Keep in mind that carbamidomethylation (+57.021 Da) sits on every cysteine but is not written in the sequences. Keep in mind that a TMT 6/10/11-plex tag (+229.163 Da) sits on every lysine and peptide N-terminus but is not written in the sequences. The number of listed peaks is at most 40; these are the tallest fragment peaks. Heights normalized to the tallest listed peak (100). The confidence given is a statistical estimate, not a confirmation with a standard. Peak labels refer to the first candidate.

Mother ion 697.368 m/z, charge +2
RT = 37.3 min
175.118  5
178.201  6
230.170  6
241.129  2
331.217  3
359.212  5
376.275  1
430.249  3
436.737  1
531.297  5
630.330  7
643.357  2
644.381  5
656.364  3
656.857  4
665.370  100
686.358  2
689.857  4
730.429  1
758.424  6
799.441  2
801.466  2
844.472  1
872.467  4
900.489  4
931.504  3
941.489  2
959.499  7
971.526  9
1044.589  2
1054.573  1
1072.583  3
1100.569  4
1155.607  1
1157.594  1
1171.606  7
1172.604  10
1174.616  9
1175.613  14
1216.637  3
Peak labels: 175.118: y1 +R, 359.212: b1 +E, 430.249: b2 +A, 531.297: b3 +T, 644.381: b4 +L, 758.424: b5 +N, 872.467: b6 +N, 959.499: b7 +S, 1072.583: b8 +L, 686.358: y6-CH4SO, 799.441: y7-CH4SO, 900.489: y8-CH4SO, 971.526: y9-CH4SO, 941.489: b7-H2O, 1054.573: b8-H2O, 331.217: a1, 730.429: a5, 844.472: a6, 931.504: a7, 1044.589: a8, 665.370: parent-CH4SO 2+, 230.170: intact tag
Call: EATLNNSLM(ox)R [99%]
Modifications: oxidation on M9 | Elemental formula: C54[13C]4H101N16[15N]O20S | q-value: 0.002

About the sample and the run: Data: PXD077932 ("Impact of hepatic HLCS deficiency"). Sample species: Mus musculus. Experimental condition: run type: fraction series; material: liver; genotype: Hlcs floxed; time: 24 h fasted; tmt mix: eGFP-injected control and iCre-injected Hlcs liver knockout; fraction: 20. Proteins were subjected to digestion with trypsin. These are HCD spectra acquired on Orbitrap Fusion Lumos.